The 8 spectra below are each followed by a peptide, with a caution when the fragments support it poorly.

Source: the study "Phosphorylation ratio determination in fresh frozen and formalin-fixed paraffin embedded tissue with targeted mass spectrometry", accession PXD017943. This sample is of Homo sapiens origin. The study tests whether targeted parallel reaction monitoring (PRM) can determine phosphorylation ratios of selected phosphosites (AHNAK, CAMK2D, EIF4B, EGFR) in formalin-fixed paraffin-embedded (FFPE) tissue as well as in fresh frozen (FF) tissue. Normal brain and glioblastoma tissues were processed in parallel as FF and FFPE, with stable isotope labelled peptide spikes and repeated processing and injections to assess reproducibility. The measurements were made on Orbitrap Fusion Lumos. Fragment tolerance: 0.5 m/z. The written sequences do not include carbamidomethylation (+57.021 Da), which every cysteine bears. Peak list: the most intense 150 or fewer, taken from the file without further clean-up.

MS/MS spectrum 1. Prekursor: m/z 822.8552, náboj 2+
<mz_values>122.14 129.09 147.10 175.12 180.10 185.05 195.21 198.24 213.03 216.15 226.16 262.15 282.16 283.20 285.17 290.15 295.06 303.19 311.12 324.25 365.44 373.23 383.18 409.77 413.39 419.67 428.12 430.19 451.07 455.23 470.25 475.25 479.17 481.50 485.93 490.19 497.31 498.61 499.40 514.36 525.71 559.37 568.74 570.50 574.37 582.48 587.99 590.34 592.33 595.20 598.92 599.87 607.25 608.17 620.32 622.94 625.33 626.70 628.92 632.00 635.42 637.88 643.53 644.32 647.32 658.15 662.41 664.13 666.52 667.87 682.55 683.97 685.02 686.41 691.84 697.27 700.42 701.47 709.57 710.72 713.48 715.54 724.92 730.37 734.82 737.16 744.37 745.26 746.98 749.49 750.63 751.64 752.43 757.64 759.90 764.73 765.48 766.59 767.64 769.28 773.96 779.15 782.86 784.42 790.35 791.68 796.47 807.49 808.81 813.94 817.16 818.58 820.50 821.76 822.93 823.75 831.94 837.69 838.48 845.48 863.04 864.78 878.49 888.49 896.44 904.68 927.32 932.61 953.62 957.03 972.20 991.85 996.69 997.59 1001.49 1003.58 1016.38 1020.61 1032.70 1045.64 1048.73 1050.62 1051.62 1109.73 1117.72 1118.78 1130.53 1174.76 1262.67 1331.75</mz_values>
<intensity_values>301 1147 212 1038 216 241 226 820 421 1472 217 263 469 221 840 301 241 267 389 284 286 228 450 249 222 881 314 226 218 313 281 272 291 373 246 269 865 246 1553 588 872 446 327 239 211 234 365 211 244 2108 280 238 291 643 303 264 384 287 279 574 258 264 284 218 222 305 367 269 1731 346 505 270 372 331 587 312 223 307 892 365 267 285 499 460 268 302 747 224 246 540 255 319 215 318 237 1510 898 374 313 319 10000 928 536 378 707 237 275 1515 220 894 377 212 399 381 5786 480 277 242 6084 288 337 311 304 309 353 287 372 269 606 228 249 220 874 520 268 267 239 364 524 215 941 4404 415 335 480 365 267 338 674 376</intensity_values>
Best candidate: SKS(ph)PDPDPNLSHDR, high, 99%
Annotation: y1 175.12 | b2-H2O 198.24 | b2 216.15 | b3-H3PO4 285.17 | y2 290.15 | b3 383.18 | y7^2 419.67 | b5-H3PO4 497.31 | y4 514.36 | y9^2 525.71 | b5 595.20 | y12-H3PO4^2 666.52 | precursor-H3PO4^2 773.96 | b7-NH3 790.35 | b7 807.49 | precursor-H2O^2 813.94 | y7 838.48 | y9 1050.62 | y9 iso1 1051.62 | y11 1262.67

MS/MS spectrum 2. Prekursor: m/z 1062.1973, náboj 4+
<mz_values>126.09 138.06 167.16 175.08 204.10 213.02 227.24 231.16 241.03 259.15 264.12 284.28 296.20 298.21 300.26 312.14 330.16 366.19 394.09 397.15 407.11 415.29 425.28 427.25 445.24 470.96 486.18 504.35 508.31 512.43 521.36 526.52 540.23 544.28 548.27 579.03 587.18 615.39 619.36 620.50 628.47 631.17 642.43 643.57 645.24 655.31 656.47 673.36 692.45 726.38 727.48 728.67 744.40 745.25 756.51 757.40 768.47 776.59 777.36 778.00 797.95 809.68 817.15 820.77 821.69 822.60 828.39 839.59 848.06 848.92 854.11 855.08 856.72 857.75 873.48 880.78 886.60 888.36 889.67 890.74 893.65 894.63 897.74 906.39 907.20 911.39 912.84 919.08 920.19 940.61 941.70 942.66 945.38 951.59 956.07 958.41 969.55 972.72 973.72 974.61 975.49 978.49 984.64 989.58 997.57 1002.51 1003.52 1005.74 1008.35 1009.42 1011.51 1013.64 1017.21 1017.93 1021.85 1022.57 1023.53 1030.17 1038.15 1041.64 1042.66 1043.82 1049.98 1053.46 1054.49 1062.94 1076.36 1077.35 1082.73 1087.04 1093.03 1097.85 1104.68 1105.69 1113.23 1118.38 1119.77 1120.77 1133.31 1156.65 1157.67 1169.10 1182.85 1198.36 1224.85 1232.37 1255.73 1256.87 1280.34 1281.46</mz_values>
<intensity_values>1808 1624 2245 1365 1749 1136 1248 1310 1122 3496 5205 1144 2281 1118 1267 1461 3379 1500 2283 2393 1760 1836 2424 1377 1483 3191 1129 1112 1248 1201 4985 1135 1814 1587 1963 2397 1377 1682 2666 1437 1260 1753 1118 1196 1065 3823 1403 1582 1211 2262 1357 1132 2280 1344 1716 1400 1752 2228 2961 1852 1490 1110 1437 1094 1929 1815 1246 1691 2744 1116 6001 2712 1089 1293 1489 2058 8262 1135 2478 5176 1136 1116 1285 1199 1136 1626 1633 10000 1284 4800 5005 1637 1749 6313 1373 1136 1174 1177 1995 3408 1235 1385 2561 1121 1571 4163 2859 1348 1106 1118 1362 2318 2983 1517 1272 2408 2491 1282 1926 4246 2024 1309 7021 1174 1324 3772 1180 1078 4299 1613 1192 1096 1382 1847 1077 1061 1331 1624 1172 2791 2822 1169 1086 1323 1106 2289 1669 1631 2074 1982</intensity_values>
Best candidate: EEALDDAEEPES(ph)PPPPPRS(ph)PS(ph)PEPTVVDTPSHASQSAR, low, 60%; EEALDDAEEPES(ph)PPPPPRSPS(ph)PEPT(ph)VVDTPSHASQSAR, very low, 20%; EEALDDAEEPES(ph)PPPPPRS(ph)PSPEPT(ph)VVDTPSHASQSAR, very low, 15%
The doubt is over which residue is modified.
Annotation under the best match: b2 259.15 | b3 330.16 | b4-H2O 425.28 | y9^2 470.96 | y10^2 521.36 | y6 619.36 | y6 iso1 620.50 | b6-H2O 655.31 | b6-H2O iso1 656.47 | b6 673.36 | b7-H2O 726.38 | b7-H2O iso1 727.48 | b7 744.40 | b7 iso1 745.25 | y7 756.51 | y23^3 or y24-H3PO4^3 854.11 | b8 873.48 | y24^3 886.60 | y25^3 919.08 | y9 940.61 | y26^3 951.59 | b9 1002.51 | b9 iso1 1003.52 | precursor-H3PO4^4 1038.15 | y10 1041.64 | y10 iso1 1042.66 | y28^3 1049.98 | y20^2 1105.69 | y11 1156.65 | y22^2 1232.37 | y12 1255.73 | y12 iso1 1256.87

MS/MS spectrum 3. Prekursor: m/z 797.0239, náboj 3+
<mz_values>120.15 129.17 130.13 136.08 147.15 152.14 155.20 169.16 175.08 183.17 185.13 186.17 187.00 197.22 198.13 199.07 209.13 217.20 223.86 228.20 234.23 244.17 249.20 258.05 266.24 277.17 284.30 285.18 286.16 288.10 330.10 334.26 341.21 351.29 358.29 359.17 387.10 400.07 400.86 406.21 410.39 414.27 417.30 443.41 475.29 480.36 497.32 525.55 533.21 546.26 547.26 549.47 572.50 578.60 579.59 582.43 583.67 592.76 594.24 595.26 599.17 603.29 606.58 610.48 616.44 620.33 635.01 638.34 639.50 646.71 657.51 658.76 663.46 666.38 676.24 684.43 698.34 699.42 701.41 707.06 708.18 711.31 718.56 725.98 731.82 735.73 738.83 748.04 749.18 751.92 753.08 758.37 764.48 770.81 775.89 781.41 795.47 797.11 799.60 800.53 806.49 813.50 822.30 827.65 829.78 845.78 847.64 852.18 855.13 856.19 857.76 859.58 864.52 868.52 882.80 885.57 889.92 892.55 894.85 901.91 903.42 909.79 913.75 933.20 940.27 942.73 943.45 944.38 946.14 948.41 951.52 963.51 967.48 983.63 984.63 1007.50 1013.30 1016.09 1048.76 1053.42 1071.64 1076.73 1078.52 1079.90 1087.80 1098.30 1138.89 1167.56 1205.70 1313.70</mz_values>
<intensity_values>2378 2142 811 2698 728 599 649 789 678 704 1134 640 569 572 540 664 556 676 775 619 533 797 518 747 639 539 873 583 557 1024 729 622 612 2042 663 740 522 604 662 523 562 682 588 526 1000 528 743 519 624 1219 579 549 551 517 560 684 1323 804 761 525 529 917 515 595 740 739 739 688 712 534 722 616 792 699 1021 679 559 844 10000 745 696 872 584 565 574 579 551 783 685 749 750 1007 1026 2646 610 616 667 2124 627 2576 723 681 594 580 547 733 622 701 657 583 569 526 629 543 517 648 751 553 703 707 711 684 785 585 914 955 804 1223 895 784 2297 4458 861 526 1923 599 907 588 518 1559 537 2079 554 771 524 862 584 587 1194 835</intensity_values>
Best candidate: QNS(ph)ATESADSIEIYVPEAQTR, very low, 35%; QNSAT(ph)ESADSIEIYVPEAQTR, very low, 35%; QNSATES(ph)ADSIEIYVPEAQTR, very low, 25%
The doubt is over which residue is modified.
Annotation under the best match: Y immonium 136.08 | y6^2 351.29 | y4 475.29 | b11^2 592.76 | y10^2 603.29 | y6 701.41 | b6 711.31 | precursor-H3PO4^3 764.48 | y7 800.53 | b18-H3PO4^2 944.38 | y17-H2O^2 946.14 | y8 963.51 | b9-NH3 967.48 | b18-H2O^2 or b9 984.63 | b10-H2O 1053.42 | y9 1076.73 | y10 1205.70 | b12 1313.70

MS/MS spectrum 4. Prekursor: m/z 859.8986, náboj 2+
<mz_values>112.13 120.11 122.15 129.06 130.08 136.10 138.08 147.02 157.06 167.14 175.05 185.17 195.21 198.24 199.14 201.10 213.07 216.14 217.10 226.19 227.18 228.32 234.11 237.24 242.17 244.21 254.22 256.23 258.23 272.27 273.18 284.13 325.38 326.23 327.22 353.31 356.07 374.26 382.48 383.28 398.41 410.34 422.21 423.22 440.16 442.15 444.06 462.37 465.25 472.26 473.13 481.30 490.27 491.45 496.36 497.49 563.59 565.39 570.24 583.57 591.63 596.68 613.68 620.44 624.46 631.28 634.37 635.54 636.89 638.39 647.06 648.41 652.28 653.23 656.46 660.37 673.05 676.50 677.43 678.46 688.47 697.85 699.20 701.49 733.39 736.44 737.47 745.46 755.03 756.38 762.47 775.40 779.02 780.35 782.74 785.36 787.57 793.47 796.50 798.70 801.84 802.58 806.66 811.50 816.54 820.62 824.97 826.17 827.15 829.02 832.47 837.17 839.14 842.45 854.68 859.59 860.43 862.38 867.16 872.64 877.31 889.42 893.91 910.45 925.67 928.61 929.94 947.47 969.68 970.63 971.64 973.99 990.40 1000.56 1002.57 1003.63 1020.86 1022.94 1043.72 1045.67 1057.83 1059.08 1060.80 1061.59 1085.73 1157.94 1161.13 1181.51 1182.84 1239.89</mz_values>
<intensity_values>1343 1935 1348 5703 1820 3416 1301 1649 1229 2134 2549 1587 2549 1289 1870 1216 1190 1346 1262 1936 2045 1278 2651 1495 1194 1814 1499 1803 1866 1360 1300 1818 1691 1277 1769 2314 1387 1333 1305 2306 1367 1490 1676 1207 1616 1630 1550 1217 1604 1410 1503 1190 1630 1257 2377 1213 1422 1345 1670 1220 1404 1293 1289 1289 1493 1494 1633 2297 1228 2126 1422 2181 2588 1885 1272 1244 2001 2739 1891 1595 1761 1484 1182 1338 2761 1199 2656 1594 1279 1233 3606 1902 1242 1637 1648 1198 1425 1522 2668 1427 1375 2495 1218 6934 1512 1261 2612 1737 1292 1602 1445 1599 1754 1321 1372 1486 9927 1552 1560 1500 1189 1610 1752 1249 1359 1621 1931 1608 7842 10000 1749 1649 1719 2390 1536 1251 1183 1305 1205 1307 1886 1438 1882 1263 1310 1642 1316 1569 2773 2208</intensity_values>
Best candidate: SS(ph)PEGPDPPVLTEVSK, medium, 80%; S(ph)SPEGPDPPVLTEVSK, very low, 20%
The doubt is over which residue is modified.
Annotation under the best match: y1-H2O 129.06 | b2-H3PO4 157.06 | a2 227.18 | y2 234.11 | b3-H3PO4 254.22 | b4-H3PO4 383.28 | y4 462.37 | b4 481.30 | y5 563.59 | b7-H3PO4 652.28 | y6 676.50 | y7 775.40 | y8 872.64 | y9 969.68

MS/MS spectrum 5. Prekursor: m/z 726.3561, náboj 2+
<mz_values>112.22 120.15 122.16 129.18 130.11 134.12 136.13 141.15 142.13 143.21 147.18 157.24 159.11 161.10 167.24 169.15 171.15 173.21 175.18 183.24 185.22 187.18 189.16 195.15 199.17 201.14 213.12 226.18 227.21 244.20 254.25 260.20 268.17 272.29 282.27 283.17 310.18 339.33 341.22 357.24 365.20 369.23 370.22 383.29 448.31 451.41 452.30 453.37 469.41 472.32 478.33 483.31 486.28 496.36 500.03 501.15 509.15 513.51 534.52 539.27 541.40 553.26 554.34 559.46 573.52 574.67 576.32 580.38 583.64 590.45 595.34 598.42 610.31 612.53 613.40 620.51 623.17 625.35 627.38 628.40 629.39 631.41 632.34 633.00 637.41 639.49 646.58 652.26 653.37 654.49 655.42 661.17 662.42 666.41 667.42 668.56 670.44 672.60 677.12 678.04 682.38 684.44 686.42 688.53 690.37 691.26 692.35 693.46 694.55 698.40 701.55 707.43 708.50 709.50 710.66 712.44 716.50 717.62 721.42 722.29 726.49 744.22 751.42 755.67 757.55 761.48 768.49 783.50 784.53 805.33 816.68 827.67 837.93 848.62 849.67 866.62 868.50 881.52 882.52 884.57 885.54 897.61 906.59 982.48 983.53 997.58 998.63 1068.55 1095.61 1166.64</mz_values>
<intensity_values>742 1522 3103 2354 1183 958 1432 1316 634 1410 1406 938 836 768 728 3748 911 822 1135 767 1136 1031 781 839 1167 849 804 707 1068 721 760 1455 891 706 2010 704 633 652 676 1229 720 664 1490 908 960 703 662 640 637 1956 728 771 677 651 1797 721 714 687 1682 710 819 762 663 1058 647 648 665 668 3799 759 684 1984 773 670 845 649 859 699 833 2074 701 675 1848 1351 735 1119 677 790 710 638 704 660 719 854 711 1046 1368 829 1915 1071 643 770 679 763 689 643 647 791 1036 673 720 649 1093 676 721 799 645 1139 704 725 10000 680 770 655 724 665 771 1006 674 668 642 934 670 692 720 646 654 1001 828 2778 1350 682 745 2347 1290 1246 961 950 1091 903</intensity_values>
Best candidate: STPAITLES(ph)PDIK, high, 99%
Annotation: y1-H2O 129.18 | y1 147.18 | a2 161.10 | b2-H2O 171.15 | b2 189.16 | y2 260.20 | b3-H2O 268.17 | b4 357.24 | y4 472.32 | y5-H3PO4 541.40 | y11-H3PO4^2 or y10^2 583.64 | y11^2 632.34 | y5 639.49 | b7-H2O 666.41 | y6-H3PO4 670.44 | precursor-H3PO4^2 677.12 | b7 684.44 | precursor-H2O^2 717.62 | y6 768.49 | y7-H3PO4 783.50 | y7 881.52 | y8-H3PO4 884.57 | y8-H3PO4 iso1 885.54 | y8 982.48 | y8 iso1 983.53 | y9-H3PO4 997.58 | y9-H3PO4 iso1 998.63 | y10-H3PO4 1068.55 | y9 1095.61 | y10 1166.64

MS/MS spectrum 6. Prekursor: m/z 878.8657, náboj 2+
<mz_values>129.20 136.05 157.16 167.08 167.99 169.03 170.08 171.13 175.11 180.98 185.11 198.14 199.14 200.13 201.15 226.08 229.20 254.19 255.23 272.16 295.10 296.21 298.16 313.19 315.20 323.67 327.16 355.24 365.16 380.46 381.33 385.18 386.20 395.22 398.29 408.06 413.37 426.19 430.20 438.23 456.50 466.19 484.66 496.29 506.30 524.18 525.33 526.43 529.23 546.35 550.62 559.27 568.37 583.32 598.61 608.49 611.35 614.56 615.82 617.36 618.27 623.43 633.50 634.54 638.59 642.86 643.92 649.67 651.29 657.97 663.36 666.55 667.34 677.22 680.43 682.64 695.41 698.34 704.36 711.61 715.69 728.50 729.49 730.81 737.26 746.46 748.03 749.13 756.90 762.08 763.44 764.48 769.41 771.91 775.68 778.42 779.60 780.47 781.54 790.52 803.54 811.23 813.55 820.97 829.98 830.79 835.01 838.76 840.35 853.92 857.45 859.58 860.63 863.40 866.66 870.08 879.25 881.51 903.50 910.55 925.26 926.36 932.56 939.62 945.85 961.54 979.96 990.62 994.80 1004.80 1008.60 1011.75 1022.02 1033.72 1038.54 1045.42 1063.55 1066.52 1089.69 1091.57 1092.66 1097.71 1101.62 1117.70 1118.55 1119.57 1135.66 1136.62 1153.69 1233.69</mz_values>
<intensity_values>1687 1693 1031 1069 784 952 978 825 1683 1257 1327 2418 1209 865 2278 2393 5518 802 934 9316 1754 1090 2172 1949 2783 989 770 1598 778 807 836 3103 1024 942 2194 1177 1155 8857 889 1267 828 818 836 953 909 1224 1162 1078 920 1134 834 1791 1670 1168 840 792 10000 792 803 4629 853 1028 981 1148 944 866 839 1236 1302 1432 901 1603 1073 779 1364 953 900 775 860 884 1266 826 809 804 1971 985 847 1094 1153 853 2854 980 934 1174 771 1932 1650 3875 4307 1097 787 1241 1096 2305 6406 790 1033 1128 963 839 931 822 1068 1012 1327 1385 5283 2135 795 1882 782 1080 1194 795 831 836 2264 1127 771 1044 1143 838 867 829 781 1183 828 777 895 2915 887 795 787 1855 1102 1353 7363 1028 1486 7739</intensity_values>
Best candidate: LDS(ph)QPQETS(ph)PELPR, high, 99%
Annotation: y1 175.11 | a2 201.15 | b2 229.20 | y2-H2O 254.19 | y2 272.16 | b3-H3PO4 298.16 | y3 385.18 | y3 iso1 386.20 | b4-H3PO4 426.19 | b4 524.18 | y10-H2O^2 608.49 | y5 611.35 | y10^2 617.36 | b6-H3PO4 651.29 | y6-H3PO4 680.43 | b6 749.13 | y6 778.42 | b7-H3PO4 780.47 | y7-H3PO4 781.54 | precursor-H3PO4^2 829.98 | precursor-H2O^2 870.08 | y8-H3PO4 910.55 | y8 1008.60 | y9-H3PO4 1038.54 | y10-H3PO4 1135.66 | y10 1233.69

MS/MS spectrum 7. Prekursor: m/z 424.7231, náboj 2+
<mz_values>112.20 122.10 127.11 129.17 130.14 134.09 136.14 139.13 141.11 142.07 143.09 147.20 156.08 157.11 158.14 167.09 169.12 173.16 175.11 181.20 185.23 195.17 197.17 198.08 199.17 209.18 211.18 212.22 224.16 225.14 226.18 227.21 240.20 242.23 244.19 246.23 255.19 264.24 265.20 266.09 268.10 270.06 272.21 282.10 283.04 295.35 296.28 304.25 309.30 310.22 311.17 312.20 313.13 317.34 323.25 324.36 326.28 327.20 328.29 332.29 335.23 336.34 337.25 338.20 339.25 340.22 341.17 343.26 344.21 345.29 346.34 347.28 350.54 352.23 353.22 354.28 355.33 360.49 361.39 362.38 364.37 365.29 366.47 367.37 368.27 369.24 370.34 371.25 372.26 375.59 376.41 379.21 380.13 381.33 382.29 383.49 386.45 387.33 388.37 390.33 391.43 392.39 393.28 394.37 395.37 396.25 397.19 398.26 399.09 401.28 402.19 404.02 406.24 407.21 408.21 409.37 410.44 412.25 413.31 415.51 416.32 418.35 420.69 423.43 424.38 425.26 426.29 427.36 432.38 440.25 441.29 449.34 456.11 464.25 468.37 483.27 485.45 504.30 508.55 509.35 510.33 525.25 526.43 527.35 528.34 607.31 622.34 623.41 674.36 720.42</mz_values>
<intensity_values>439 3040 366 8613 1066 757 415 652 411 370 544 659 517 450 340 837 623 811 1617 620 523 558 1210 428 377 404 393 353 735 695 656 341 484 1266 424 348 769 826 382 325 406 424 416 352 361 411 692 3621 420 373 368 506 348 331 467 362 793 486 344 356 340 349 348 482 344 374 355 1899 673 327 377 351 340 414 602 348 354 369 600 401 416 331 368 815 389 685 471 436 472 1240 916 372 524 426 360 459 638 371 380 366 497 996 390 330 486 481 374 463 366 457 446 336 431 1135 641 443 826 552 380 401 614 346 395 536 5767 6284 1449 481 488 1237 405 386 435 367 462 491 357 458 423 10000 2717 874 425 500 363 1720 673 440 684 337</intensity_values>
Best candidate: KLPS(ph)PAR, high, 99%
Annotation: y1 175.11 | b2 242.23 | y2 246.23 | y5^2 304.25 | y3 343.26 | y4-H3PO4 412.25 | y5-H3PO4 509.35 | y5 607.31 | b6 674.36 | y6 720.42

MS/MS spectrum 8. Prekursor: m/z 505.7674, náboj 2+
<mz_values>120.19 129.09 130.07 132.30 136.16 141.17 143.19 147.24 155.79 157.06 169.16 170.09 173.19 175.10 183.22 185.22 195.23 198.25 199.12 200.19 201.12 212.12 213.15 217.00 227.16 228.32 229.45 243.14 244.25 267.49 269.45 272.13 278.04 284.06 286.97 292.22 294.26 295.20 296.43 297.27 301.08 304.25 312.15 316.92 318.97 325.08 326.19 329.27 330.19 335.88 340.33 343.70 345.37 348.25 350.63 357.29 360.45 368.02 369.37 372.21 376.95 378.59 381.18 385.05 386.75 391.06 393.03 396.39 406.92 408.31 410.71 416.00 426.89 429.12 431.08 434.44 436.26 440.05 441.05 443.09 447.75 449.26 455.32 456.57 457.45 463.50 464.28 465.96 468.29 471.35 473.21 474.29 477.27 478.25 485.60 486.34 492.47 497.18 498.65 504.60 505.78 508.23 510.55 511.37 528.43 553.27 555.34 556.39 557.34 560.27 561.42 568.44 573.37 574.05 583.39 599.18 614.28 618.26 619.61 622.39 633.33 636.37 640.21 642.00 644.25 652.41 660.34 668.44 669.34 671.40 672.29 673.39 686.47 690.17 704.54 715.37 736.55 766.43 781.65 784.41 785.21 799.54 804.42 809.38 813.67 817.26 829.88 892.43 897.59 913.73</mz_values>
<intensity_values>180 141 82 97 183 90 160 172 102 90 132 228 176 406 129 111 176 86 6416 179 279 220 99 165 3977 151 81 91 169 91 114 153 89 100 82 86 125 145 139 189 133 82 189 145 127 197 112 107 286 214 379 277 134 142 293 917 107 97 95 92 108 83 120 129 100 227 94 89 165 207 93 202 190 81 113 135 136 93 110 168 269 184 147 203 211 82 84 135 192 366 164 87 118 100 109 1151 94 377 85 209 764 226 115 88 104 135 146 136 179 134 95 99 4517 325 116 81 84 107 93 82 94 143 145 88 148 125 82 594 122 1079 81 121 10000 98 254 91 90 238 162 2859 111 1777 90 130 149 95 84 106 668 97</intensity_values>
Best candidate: LLLLS(ph)DTR, fairly high, 85%; LLLLSDT(ph)R, very low, 5%
The doubt is over which residue is modified.
Annotation under the best match: y1 175.10 | a2 199.12 | b2 227.16 | b3 340.33 | y3 391.06 | y5-H3PO4 573.37 | y5 671.40 | y5 iso1 672.29 | y6-H3PO4 686.47 | y6-H2O 766.43 | y6 784.41 | y7-H3PO4 799.54 | y7 897.59